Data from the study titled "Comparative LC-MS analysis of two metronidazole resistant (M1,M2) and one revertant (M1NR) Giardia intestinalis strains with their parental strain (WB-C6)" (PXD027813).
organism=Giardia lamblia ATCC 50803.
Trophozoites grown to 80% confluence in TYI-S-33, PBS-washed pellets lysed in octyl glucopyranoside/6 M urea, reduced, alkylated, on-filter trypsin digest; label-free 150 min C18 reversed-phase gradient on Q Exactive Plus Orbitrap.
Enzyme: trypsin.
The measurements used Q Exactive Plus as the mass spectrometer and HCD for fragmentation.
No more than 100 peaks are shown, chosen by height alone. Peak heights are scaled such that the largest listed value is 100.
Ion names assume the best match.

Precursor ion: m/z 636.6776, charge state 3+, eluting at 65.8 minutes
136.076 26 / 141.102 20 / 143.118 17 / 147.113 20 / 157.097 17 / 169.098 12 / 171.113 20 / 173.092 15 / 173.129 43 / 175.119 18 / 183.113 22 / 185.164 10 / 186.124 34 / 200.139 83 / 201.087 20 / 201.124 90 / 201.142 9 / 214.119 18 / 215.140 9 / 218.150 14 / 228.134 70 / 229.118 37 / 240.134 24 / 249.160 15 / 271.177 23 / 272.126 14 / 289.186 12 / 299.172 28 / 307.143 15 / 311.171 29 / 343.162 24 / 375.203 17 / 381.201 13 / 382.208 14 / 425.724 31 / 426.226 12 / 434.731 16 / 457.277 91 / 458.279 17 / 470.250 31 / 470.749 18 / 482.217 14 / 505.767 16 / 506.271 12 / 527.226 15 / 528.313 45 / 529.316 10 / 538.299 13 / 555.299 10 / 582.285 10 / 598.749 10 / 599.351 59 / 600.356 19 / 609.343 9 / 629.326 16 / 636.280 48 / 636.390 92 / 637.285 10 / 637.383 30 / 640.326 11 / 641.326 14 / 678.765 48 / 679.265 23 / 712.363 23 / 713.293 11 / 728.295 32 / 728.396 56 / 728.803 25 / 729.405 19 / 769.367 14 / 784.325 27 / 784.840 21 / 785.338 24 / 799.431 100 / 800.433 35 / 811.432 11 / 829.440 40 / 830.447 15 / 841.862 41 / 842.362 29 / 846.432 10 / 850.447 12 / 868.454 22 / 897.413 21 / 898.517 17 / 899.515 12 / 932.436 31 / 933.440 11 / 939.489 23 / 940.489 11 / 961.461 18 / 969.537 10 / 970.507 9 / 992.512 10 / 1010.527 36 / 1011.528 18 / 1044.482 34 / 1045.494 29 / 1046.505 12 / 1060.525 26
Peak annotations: 147.113 y1 +K, 218.150 y2 +A, 289.186 y3 +A, 457.277 y5 +PA, 528.313 y6 +A, 599.351 y7 +A, 728.396 y8 +E, 799.431 y9 +A, 969.537 y11 +AV, 157.097 b2 +VG, 228.134 b3 +A, 299.172 b4 +A, 538.299 b7 +PAA, 868.454 b11, 939.489 b12 +A, 1010.527 b13 +A, 201.124 y2-NH3, 271.177 y3-H2O, 850.447 b11-H2O, 992.512 b13-H2O, 200.139 a3, 214.119 int. AAA, 240.134 int. AAP, 272.126 int. AEA, 311.171 int. AAPA, 343.162 int. AEAA, 201.142 a3 isotope, 458.279 y5 isotope, 529.316 y6 isotope, 600.356 y7 isotope, 729.405 y8 isotope, 800.433 y9 isotope, 940.489 b12 isotope, 1011.528 b13 isotope
Peptide candidates:
#1 VGAAPAAASTAAAVAEAAPAAAK (confidence 0.99)
Modified residues: none
Matched intensity: 43%
Bond coverage: 15 of 22
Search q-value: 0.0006
Taxon: Giardia intestinalis
Neutral mass: 1907.011 Da
Cleavage: one end was not made by the enzyme
Residues whose order the peaks leave open: V1-G2, P5-A7, A8-A11, P19-A20